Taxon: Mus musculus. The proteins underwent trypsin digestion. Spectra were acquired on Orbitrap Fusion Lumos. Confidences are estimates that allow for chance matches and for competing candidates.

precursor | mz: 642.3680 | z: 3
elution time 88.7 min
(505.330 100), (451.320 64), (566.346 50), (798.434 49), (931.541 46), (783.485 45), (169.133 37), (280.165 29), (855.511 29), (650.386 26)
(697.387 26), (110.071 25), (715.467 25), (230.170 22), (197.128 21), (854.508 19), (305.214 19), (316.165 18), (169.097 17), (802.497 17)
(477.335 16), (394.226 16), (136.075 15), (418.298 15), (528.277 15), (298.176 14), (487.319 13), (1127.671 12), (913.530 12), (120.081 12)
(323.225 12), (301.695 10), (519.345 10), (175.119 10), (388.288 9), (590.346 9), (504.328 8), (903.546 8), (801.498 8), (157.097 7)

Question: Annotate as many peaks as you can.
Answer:
- y(1), 451.320
- y(2), 566.346
- y(3), 697.387
- y(4), 798.434
- b(2), 505.330
- b(4), 715.467
- b(5), 802.497
- b(6), 931.541
- b(8), 1127.671
- b(2)-H2O, 487.319
- b(6)-H2O, 913.530
- a(2), 477.335
- a(6), 903.546
- int PV-CO, 169.133
- int PV, 197.128
- int PLS-H2O, 280.165
- int PLS, 298.176
- intact tag, 305.214

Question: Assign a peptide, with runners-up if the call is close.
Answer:
  [TMTpro]-SIPLSEPVTMDK[TMTpro] (prob. 0.98)